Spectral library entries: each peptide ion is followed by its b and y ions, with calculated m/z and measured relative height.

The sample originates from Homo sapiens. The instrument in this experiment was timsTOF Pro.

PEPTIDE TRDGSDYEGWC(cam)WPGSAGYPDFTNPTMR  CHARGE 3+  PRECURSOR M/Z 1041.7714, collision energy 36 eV
• 1327.501 → 233 (b11),
• 1298.583 → 224 (y11),
• 1241.562 → 422 (y10),
• 1167.470 → 95 (b10),
• 1100.472 → 525 (y19²⁺),
• 1078.499 → 517 (y9),
• 1023.408 → 732 (b18²⁺),
• 978.922 → 276 (y17²⁺),
• 941.876 → 379 (b17²⁺),
• 924.369 → 224 (b8),
• 913.365 → 474 (b16²⁺),
• 898.907 → 86 (y16²⁺),
• 834.331 → 439 (b14²⁺),
• 805.867 → 999 (y15²⁺),
• 795.327 → 207 (b7),
• 757.294 → 439 (b12²⁺),
• 719.350 → 388 (y6),
• 685.314 → 405 (y12²⁺),
• 664.254 → 95 (b11²⁺),
• 649.795 → 422 (y11²⁺),
• 632.263 → 646 (b6),
• 621.285 → 775 (y10²⁺),
• 618.303 → 207 (y5),
• 539.753 → 637 (y9²⁺),
• 504.260 → 112 (y4)

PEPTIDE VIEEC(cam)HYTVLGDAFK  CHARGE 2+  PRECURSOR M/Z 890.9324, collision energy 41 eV
• 1568.705 → 237 (y13),
• 1244.598 → 268 (b10),
• 1150.589 → 793 (y10),
• 1131.514 → 206 (b9),
• 1032.446 → 484 (b8),
• 1013.530 → 865 (y9),
• 931.398 → 422 (b7),
• 850.467 → 546 (y8),
• 768.334 → 484 (b6),
• 749.419 → 577 (y7),
• 650.351 → 402 (y6),
• 631.276 → 679 (b5),
• 537.267 → 824 (y5),
• 480.245 → 453 (y4),
• 471.245 → 216 (b4),
• 365.218 → 999 (y3),
• 342.202 → 144 (b3),
• 294.181 → 649 (y2),
• 213.160 → 711 (b2)

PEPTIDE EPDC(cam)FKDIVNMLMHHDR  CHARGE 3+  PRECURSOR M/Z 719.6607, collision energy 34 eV
• 1218.546 → 237 (b10),
• 1152.540 → 566 (y9),
• 1104.503 → 319 (b9),
• 1053.472 → 258 (y8),
• 1005.435 → 309 (b8),
• 991.932 → 103 (b16²⁺),
• 965.940 → 577 (y15²⁺),
• 939.429 → 494 (y7),
• 908.426 → 381 (y14²⁺),
• 892.351 → 598 (b7),
• 865.889 → 216 (b14²⁺),
• 828.411 → 494 (y13²⁺),
• 808.388 → 690 (y6),
• 695.304 → 989 (y5),
• 675.297 → 391 (b11²⁺),
• 649.229 → 124 (b5),
• 633.316 → 319 (y10²⁺),
• 609.777 → 258 (b10²⁺),
• 576.774 → 309 (y9²⁺),
• 564.264 → 999 (y4),
• 552.755 → 783 (b9²⁺),
• 527.240 → 453 (y8²⁺),
• 502.160 → 268 (b4),
• 470.218 → 360 (y7²⁺),
• 427.205 → 639 (y3),
• 404.698 → 690 (y6²⁺),
• 348.156 → 700 (y5²⁺),
• 290.146 → 330 (y2),
• 282.635 → 237 (y4²⁺)